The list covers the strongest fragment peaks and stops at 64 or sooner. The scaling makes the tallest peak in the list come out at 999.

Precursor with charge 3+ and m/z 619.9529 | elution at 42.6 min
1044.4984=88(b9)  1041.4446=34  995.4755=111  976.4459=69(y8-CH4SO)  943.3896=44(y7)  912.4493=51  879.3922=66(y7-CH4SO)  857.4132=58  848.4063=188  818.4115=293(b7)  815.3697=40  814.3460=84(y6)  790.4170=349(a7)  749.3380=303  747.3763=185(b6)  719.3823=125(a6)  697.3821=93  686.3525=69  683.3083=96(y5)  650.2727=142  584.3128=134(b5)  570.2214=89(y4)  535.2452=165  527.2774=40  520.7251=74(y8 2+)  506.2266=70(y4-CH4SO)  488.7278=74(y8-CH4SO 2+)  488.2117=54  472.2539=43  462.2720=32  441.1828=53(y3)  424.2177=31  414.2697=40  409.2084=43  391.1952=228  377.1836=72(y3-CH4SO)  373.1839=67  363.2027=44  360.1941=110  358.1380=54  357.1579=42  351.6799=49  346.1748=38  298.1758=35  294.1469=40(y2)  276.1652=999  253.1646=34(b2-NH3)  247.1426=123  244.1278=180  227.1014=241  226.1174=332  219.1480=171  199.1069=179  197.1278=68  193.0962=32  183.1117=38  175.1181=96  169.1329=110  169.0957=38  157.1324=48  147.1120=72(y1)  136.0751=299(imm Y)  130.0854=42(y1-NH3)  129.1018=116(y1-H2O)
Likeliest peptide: LREQGYAPEMIEM[Oxidation]M[Oxidation]K
Probability correct: 99%
Calculated monoisotopic mass: 1856.8471 Da
Precursor error: -5.5 ppm
Bond coverage: 10 of 14
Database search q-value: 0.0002
Order not fixed by the main ion series: L1-G5

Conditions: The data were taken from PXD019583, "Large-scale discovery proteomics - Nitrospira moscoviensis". Source organism: Nitrospira moscoviensis. Sample conditions: run type: fraction series; strain: M-1; genome: NZ_CP011801.1; material: cells; medium: NOB mineral salts medium with nitrite; setting: membrane bioreactor, steady state; extract: soluble protein fraction, high pH reversed-phase fractionated; fraction: high pH fraction 3. The digesting enzyme was trypsin. Measurements were performed with Q Exactive as the instrument.